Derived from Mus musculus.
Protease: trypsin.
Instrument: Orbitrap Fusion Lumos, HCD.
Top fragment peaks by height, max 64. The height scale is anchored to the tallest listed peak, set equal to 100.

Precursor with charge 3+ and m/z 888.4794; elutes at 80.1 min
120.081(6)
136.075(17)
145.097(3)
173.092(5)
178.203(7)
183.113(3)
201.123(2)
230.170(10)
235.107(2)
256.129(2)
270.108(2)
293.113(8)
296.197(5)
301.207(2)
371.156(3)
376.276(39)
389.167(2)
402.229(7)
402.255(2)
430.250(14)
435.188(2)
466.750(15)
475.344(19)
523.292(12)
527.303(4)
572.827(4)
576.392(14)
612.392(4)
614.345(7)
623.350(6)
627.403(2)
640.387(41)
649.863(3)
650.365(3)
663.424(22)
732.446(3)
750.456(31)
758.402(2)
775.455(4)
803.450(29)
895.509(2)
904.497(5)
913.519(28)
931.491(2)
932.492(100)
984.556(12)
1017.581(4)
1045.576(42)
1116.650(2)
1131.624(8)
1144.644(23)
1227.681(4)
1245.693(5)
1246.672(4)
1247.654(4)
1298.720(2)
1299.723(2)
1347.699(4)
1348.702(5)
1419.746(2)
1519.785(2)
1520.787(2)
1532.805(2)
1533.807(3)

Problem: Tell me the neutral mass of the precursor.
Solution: The calculation (m/z − 1.00728) × 3 returns 2662.416 Da.

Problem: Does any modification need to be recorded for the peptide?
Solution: Affirmative: a TMT 6/10/11-plex tag on the N-terminus and a TMT 6/10/11-plex tag on K20.

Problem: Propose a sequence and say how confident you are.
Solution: (+229.16)-AEPLYELVTATDFAYSSTVK(+229.16) (firm)

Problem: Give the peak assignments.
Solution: b6 932.492, b7 1045.576, b4 640.387, y1 376.276, y5 750.456, b5 803.450, y6 913.519, b8 1144.644, y4 663.424, y2 475.344, immonium Y 136.075, b2 430.250, y3 576.392, y7 984.556, intact tag 230.170, internal YE 293.113, y8 1131.624, immonium F 120.081, internal TA 173.092, a6 904.497, b9 1245.693, y10 iso1 1348.702, a5 775.455, y10 1347.699, b9-H2O 1227.681, b3 527.303, a4 612.392, a7 1017.581, internal TA-CO 145.097, b12 iso1 1533.807, y5-H2O 732.446, internal VT-H2O 183.113, y12 iso1 1520.787, a8 1116.650, internal VT 201.123, b1 301.207, b12 1532.805, y12 1519.785, internal AY 235.107, a2 402.255, internal TATD 389.167, b10-H2O iso1 1299.723, b10-H2O 1298.720, y6-H2O 895.509, internal ATDF 435.188